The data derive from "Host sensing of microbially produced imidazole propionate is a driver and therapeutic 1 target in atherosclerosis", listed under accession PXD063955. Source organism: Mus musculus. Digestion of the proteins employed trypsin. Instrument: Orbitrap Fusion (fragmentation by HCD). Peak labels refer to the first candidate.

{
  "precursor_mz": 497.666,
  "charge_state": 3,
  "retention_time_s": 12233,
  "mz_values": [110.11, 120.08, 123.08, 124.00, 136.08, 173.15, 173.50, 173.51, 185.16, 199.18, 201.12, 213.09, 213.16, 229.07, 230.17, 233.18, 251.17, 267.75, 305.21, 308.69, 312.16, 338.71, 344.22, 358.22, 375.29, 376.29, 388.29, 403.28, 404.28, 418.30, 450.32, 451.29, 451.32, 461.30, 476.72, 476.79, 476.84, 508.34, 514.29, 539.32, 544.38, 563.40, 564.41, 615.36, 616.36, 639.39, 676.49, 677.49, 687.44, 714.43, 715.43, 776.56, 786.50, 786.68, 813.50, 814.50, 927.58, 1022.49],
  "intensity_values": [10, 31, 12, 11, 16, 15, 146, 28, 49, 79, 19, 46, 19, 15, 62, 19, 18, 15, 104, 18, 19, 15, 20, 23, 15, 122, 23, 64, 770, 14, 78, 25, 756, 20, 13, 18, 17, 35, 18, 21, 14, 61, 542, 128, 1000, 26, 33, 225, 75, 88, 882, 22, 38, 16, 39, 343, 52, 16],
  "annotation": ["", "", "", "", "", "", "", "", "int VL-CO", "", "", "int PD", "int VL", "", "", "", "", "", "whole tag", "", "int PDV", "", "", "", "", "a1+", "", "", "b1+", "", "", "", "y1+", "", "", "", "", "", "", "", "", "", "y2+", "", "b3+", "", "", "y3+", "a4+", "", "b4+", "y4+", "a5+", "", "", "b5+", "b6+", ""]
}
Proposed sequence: (tmtpro)-VPDVVLIK(tmtpro)
Probability: 0.99
Alternative assignments: none
Mods: a TMTpro tag on the N-terminus and a TMTpro tag on K8; Elemental formula: C58[13C]14H125N11[15N]4O17; Monoisotopic mass: 1489.9729 Da; Backbone bonds with an ion: 6 of 7; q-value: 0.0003; Protein: 60S ribosomal export protein NMD3 (Nmd3, Q99L48); Location: 398-405; Residues whose order the peaks leave open: P2-D3